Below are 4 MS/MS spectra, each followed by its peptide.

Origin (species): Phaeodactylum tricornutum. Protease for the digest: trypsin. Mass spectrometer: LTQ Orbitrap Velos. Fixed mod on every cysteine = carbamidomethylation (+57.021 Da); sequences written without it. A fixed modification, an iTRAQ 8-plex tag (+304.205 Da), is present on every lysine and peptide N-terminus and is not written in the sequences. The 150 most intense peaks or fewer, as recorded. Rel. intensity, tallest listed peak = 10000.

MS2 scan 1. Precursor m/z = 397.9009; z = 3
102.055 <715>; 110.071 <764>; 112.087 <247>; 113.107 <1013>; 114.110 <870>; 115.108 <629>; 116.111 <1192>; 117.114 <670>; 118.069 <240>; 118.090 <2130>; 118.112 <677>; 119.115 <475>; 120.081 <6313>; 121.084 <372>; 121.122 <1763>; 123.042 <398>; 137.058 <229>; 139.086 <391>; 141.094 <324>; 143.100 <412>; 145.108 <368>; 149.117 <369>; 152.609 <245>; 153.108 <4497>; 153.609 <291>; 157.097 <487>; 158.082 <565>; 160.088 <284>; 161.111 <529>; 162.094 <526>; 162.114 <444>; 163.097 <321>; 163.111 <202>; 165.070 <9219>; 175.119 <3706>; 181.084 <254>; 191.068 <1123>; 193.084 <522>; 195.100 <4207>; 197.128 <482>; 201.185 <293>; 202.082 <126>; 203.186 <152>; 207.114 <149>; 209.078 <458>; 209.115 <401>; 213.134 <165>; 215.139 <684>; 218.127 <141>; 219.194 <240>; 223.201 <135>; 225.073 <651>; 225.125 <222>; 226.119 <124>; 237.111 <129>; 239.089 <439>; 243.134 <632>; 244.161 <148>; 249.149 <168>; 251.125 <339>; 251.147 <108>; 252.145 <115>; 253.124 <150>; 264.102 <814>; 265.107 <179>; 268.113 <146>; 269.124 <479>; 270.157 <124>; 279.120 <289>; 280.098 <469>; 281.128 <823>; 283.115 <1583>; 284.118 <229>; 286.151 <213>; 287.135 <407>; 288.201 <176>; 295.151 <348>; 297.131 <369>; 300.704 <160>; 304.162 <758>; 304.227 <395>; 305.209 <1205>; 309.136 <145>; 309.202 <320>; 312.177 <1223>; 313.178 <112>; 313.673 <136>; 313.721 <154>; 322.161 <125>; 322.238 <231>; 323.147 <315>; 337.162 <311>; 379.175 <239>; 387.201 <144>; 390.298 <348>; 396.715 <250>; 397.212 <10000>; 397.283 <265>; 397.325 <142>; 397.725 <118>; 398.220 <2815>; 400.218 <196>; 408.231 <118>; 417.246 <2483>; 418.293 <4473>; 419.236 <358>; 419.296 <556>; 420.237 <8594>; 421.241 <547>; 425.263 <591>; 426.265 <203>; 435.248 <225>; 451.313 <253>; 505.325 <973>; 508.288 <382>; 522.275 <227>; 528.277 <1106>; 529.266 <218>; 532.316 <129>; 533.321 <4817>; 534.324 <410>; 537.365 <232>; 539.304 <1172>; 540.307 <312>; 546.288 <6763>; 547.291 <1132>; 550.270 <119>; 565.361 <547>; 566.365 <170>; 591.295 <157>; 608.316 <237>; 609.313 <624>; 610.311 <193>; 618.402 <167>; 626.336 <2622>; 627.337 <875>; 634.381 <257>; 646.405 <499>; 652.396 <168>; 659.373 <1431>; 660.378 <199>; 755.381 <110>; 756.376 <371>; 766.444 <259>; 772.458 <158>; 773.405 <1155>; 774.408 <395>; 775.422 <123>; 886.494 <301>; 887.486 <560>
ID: LFSNLHR isolated at M+1
P(correct): 0.99
Matched peaks:
- H immonium, 110.071
- R-NH3 immonium, 112.087
- reporter, 113.107
- reporter, 114.110
- reporter, 115.108
- reporter, 116.111
- reporter, 117.114
- reporter, 118.112
- reporter, 119.115
- reporter, 121.122
- y1, 175.119
- y3^2+, 213.134
- y4^2+, 270.157
- y2-NH3, 295.151
- y2, 312.177
- y2 isotope, 313.178
- y5^2+, 313.673
- y6^2+, 387.201
- a1, 390.298
- y3-NH3, 408.231
- b1, 418.293
- b1 isotope, 419.296
- y3, 425.263
- y3 isotope, 426.265
- y4-NH3, 522.275
- a2, 537.365
- y4, 539.304
- y4 isotope, 540.307
- b2, 565.361
- b2 isotope, 566.365
- y5-NH3, 609.313
- y5-NH3 isotope, 610.311
- y5, 626.336
- y5 isotope, 627.337
- b3-H2O, 634.381
- b3, 652.396
- y6-NH3, 756.376
- b4, 766.444
- y6, 773.405
- y6 isotope, 774.408

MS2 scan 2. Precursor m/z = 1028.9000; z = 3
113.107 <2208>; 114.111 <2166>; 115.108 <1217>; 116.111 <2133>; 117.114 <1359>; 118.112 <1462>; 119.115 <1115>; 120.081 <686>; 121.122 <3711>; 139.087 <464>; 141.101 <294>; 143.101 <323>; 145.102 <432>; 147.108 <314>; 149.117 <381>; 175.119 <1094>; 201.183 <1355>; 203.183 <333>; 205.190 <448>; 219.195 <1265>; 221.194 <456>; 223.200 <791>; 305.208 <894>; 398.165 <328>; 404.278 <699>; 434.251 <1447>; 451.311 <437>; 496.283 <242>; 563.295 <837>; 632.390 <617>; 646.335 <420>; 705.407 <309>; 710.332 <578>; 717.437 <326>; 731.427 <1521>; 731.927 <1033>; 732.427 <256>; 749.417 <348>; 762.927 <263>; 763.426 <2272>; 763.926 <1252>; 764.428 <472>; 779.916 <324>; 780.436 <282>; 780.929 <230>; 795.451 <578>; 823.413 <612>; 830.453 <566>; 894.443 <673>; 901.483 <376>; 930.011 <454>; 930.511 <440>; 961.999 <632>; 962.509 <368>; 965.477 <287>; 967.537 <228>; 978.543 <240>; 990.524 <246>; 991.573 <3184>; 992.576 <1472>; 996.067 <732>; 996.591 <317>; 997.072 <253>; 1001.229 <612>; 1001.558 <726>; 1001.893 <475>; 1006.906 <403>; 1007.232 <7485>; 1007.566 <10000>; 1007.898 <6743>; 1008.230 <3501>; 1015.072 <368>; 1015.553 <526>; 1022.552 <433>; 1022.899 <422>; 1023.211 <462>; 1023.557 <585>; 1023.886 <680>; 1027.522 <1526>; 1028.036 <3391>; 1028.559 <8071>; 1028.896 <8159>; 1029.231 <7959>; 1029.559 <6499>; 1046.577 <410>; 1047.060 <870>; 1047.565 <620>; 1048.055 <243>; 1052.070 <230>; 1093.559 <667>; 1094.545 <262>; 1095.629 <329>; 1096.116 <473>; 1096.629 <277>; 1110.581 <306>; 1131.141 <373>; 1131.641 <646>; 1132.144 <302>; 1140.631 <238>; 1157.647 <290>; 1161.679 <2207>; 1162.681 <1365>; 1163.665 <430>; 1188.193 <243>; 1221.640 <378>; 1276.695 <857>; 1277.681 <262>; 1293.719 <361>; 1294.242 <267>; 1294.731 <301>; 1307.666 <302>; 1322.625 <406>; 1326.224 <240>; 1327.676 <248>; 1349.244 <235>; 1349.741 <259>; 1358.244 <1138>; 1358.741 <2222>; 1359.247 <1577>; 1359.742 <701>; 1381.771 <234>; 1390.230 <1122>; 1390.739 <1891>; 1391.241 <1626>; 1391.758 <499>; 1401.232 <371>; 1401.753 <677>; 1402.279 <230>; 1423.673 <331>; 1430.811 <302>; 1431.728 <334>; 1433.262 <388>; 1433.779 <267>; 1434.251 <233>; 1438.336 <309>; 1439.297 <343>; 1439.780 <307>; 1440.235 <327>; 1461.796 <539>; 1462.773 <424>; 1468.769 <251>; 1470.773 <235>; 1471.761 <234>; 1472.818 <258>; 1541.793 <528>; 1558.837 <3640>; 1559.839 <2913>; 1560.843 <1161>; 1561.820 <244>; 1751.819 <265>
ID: EEM(ox)IAAQKPGQDGLPVFNLFVR isolated at M+1
P(correct): 0.99
Matched peaks:
- reporter, 113.107
- reporter, 114.111
- reporter, 115.108
- reporter, 116.111
- reporter, 117.114
- reporter, 118.112
- reporter, 119.115
- reporter, 121.122
- y1, 175.119
- internal-PGQD, 398.165
- b1, 434.251
- y8^2+, 496.283
- b2, 563.295
- b3-CH4SO, 646.335
- b3, 710.332
- b8^2+, 763.426
- b8^2+ isotope, 763.926
- b8^2+ 2nd isotope, 764.428
- y14^2+, 779.916
- y6, 795.451
- b4, 823.413
- b5-CH4SO, 830.453
- b5, 894.443
- b12^2+, 961.999
- b12^2+ isotope, 962.509
- b6, 965.477
- b13^2+, 990.524
- y8, 991.573
- y8 isotope, 992.576
- y15^2+, 996.067
- p-CH4SO^3+, 1007.232
- p-CH4SO^3+ isotope, 1007.566
- p-CH4SO^3+ 2nd isotope, 1007.898
- p-CH4SO^3+ 3rd isotope, 1008.230
- p-H2O^3+, 1022.552
- p-NH3^3+, 1022.899
- p^3+, 1028.559
- p^3+ isotope, 1028.896
- p^3+ 2nd isotope, 1029.231
- p^3+ 3rd isotope, 1029.559
- b14^2+, 1047.060
- b14^2+ isotope, 1047.565
- b7, 1093.559
- y17^2+, 1095.629
- y18^2+, 1131.141
- y18^2+ isotope, 1131.641
- y18^2+ 2nd isotope, 1132.144
- y10, 1161.679
- y10 isotope, 1162.681
- y11, 1276.695
- y13, 1461.796
- y14-NH3, 1541.793
- y14, 1558.837
- y14 isotope, 1559.839
- y14 2nd isotope, 1560.843

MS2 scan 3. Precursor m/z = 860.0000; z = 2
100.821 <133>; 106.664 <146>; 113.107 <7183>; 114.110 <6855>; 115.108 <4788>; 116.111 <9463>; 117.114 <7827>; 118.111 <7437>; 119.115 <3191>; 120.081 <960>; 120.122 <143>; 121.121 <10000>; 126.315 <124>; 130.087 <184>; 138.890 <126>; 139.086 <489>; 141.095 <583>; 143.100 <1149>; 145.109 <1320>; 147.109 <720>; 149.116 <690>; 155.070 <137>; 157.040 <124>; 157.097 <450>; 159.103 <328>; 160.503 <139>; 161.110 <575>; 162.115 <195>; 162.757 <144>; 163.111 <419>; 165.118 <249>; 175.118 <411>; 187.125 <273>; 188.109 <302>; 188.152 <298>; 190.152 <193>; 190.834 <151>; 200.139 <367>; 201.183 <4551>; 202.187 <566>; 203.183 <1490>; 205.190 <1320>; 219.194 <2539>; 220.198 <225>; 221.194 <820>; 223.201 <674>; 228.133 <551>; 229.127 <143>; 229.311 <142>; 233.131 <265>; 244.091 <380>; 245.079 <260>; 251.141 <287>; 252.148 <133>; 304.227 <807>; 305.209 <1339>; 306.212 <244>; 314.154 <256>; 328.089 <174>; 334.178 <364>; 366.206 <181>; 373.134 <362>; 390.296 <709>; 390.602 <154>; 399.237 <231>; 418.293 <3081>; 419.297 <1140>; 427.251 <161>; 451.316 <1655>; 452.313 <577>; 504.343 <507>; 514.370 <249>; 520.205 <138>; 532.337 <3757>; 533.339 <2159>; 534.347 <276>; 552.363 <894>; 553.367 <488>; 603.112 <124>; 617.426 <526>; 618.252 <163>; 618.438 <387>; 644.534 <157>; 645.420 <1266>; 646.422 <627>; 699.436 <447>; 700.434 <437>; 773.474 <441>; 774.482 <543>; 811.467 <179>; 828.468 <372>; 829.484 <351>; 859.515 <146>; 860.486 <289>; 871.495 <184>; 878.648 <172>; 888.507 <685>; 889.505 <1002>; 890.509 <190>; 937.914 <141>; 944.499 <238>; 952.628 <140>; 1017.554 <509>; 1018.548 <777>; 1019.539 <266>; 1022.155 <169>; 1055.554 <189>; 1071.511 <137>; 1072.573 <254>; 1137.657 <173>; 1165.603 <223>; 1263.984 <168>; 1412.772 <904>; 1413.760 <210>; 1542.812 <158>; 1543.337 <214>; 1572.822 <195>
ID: LNIQDEFTK isolated at M+3
P(correct): 0.99
Matched peaks:
- reporter, 113.107
- reporter, 114.110
- reporter, 115.108
- reporter, 116.111
- reporter, 117.114
- reporter, 118.111
- reporter, 119.115
- reporter, 120.122
- reporter, 121.121
- tag ion, 305.209
- tag ion isotope, 306.212
- internal-QDE, 373.134
- a1, 390.296
- b1, 418.293
- b1 isotope, 419.297
- y1, 451.316
- a2, 504.343
- internal-QDEF, 520.205
- b2, 532.337
- b2 isotope, 533.339
- b2 2nd isotope, 534.347
- y2, 552.363
- y2 isotope, 553.367
- a3, 617.426
- b3, 645.420
- b3 isotope, 646.422
- y3, 699.436
- y3 isotope, 700.434
- b4, 773.474
- b4 isotope, 774.482
- y4, 828.468
- b5-NH3, 871.495
- b5, 888.507
- b5 isotope, 889.505
- b5 2nd isotope, 890.509
- b6, 1017.554

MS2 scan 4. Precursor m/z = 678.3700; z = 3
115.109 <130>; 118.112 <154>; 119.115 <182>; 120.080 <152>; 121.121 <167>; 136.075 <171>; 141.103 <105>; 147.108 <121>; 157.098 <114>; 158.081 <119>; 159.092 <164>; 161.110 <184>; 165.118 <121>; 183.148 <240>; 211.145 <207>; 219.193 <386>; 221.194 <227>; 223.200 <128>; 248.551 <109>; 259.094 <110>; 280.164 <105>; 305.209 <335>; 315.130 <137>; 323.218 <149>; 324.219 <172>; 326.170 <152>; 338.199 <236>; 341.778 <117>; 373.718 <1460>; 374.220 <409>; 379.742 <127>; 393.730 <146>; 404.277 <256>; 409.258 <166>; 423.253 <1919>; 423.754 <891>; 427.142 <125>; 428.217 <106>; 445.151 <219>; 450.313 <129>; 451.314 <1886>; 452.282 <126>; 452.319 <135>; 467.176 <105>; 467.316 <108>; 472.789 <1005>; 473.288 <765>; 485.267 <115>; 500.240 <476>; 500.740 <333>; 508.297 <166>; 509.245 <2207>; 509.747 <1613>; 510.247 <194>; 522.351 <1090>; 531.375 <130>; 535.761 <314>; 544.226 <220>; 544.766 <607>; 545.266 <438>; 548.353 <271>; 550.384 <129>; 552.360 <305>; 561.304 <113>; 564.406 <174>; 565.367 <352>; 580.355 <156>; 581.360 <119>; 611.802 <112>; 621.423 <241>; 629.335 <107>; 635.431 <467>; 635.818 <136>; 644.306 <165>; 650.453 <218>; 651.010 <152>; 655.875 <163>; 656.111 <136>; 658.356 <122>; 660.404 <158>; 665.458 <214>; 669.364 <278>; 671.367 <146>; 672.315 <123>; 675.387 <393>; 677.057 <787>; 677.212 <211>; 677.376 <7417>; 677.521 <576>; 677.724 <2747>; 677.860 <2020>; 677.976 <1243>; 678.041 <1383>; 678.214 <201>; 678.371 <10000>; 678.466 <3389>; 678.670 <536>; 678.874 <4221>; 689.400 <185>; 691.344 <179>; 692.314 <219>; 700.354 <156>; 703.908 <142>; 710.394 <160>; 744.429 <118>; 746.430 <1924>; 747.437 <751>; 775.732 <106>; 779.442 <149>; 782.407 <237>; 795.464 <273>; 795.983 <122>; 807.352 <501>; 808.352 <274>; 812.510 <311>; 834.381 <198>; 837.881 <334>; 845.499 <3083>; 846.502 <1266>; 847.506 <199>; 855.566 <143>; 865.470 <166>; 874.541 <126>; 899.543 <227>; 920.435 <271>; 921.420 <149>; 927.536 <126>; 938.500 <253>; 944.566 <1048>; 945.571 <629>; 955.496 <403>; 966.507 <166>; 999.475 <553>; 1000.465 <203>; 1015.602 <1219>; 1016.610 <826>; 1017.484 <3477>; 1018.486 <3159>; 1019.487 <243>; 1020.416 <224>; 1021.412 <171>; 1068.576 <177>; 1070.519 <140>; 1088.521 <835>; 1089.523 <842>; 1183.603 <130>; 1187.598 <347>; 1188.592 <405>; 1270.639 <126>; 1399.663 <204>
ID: VGVDAVVAPLDTDETAR isolated at M+1
P(correct): 0.99
Matched peaks:
- reporter, 115.109
- reporter, 118.112
- reporter, 119.115
- reporter, 121.121
- internal-GV, 157.098
- internal-PL-CO, 183.148
- internal-PL, 211.145
- tag ion, 305.209
- internal-PLD, 326.170
- b1, 404.277
- y9-H2O^2+, 500.240
- y9-H2O^2+ isotope, 500.740
- y9^2+, 509.245
- y9^2+ isotope, 509.747
- y9^2+ 2nd isotope, 510.247
- y10-H2O^2+, 535.761
- y10^2+, 544.766
- y10^2+ isotope, 545.266
- b4, 675.387
- y6, 692.314
- b5, 746.430
- b5 isotope, 747.437
- y7, 807.352
- y7 isotope, 808.352
- b6, 845.499
- b6 isotope, 846.502
- b6 2nd isotope, 847.506
- y8, 920.435
- b7, 944.566
- b7 isotope, 945.571
- y9-H2O, 999.475
- y9-NH3, 1000.465
- b8, 1015.602
- b8 isotope, 1016.610
- y9, 1017.484
- y9 isotope, 1018.486
- y9 2nd isotope, 1019.487
- y10-H2O, 1070.519
- y10, 1088.521
- y10 isotope, 1089.523
- y11, 1187.598
- y11 isotope, 1188.592